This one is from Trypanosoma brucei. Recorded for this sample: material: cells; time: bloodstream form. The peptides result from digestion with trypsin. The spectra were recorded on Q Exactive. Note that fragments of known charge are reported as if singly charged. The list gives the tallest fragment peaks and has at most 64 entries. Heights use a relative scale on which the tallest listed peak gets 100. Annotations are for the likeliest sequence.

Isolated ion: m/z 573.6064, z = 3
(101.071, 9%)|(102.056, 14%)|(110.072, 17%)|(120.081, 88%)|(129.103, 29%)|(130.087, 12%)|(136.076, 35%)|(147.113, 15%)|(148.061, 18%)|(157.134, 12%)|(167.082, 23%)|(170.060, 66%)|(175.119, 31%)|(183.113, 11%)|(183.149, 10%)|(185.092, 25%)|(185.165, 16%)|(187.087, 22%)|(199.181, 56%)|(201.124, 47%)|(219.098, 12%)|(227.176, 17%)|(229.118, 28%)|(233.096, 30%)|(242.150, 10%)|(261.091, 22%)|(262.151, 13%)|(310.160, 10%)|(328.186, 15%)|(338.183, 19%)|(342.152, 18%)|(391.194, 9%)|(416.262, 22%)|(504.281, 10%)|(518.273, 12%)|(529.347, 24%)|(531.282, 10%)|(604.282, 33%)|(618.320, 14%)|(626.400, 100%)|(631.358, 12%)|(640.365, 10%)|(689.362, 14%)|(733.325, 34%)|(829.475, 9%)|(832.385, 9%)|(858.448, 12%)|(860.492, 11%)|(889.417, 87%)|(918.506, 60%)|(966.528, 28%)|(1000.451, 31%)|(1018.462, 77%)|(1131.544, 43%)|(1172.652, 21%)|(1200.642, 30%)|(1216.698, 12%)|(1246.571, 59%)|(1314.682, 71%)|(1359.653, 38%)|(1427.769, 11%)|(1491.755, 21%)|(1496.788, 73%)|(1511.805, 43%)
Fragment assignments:
- 102.056: a1
- 110.072: imm(H)
- 136.076: imm(Y)
- 175.119: y1
- 233.096: a2
- 261.091: b2
- 328.186: int. VLD
- 338.183: y2
- 342.152: b3-H2O
- 604.282: y4
- 733.325: y5
- 889.417: y7
- 1000.451: y8-H2O
- 1018.462: y8
- 1131.544: y9
- 1246.571: y10
- 1359.653: y11
Leading candidate: EMVLDIEGVEHEYR
Assignment confidence: 0.99
PTMs: none | Calculated mass: 1717.7981 Da | Mass error: -0.4 ppm | Stretches of unproven order: E1-M2, G8-V9, H11-E12